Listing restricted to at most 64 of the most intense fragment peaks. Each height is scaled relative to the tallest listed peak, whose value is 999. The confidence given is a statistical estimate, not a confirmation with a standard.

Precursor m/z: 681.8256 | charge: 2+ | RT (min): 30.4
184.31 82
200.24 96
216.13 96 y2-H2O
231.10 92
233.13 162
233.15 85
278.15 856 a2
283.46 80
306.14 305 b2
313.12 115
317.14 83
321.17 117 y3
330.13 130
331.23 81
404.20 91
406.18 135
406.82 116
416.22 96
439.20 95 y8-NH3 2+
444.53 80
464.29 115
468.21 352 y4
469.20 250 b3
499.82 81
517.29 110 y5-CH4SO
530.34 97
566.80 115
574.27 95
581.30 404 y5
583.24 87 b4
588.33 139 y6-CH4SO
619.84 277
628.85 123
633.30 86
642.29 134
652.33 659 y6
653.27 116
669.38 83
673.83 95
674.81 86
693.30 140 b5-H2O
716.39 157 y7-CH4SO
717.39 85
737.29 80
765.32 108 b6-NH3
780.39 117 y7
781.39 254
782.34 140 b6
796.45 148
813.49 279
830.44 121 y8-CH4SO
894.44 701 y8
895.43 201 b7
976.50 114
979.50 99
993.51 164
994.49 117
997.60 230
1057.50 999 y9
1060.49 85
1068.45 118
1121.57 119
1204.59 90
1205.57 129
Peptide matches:
- [+57.0215]-TFYNQAIM[+15.9949]SSK 0.70

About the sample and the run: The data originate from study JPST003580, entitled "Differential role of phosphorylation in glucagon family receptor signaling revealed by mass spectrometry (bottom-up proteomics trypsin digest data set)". Sample organism: Homo sapiens. Conditions of this sample: strain: FreeStyle 293-F; material: cells; treatment: vehicle (DMSO); time: 10 min. The enzyme used for digestion was trypsin.